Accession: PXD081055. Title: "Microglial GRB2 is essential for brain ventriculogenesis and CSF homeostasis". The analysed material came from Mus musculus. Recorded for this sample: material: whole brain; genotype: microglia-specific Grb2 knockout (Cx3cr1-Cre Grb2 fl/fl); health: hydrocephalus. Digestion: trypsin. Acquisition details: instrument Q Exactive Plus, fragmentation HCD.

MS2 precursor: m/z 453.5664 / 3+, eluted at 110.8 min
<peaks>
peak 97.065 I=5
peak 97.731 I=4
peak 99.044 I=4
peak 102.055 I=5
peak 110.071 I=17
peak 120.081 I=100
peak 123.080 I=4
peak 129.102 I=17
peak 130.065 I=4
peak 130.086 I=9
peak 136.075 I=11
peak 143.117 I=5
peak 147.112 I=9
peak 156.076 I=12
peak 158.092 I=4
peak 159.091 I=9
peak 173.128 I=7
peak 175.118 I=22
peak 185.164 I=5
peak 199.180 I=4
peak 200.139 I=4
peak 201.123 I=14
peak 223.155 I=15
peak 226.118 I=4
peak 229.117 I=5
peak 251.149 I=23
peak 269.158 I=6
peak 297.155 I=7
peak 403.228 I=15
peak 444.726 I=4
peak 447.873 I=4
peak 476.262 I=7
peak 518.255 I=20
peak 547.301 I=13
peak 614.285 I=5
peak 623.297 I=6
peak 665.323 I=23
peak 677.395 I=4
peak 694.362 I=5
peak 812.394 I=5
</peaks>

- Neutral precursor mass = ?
  The expression (m/z − 1.00728) × 3 evaluates to 1357.677 Da.

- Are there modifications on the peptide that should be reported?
  No, nothing to report.

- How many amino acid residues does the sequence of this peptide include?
  Residue count: 12.

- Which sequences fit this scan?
  HIPGAAFFDIDR (confidence 0.99)

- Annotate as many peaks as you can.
  175.118 -> y(1) | 403.228 -> y(3) | 518.255 -> y(4) | 665.323 -> y(5) | 812.394 -> y(6) | 251.149 -> b(2) | 476.262 -> b(5) | 547.301 -> b(6) | 694.362 -> b(7) | 158.092 -> y(1)-NH3 | 223.155 -> a(2) | 201.123 -> int(DI-CO) | 226.118 -> int(PGA) | 229.117 -> int(DI) | 297.155 -> int(PGAA) | 110.071 -> H immonium | 120.081 -> F immonium

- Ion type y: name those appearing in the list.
  y1, y3, y4, y5 and y6.

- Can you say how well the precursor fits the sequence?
  The m/z calculates to 453.5666, so the error is -0.4 ppm.

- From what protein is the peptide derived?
  3-mercaptopyruvate sulfurtransferase (Mpst, Q99J99), residues 53 to 64.